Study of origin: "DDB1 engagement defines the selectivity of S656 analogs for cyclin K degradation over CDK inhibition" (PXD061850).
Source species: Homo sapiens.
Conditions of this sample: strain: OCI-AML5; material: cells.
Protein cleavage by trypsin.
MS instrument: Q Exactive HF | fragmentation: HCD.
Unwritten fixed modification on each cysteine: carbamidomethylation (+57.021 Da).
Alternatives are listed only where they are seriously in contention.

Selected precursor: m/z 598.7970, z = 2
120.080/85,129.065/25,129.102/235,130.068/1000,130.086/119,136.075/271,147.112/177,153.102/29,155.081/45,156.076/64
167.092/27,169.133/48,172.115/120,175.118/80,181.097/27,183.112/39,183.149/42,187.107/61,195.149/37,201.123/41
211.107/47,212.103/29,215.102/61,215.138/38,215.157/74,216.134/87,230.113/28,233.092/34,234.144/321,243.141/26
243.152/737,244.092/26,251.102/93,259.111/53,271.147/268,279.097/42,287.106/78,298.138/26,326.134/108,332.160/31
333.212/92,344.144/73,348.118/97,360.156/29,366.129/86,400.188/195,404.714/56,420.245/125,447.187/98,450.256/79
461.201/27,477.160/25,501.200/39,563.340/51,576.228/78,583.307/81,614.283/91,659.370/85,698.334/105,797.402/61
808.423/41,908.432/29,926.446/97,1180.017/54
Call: [+26.0157]-IMEVDYSVSK (0.85)
PTMs: an acetaldehyde adduct on the N-terminus
Monoisotopic mass: 1195.5795 Da
Matched intensity: 57%
Bonds covered: 8 of 9
Protein: Insulin-like growth factor 2 mRNA-binding protein 2 (IGF2BP2, Q9Y6M1)
Protein's organism: Homo sapiens
Stretches of unproven order: I1-M2
Fragment assignments:
y1-H2O	129.102
y1-NH3	130.086
immonium Y	136.075
y1	147.112
int. SV	187.107
int. VD	215.102
y2-H2O	216.134
int. YS-H2O	233.092
y2	234.144
a2	243.152
int. YS	251.102
b2	271.147
int. DY	279.097
int. EVD-H2O	326.134
y3	333.212
int. EVD	344.144
int. DYS-H2O	348.118
int. MEV	360.156
int. DYS	366.129
b3	400.188
y4	420.245
y5	583.307
b5	614.283
y6	698.334
y7	797.402
y8-H2O	908.432
y8	926.446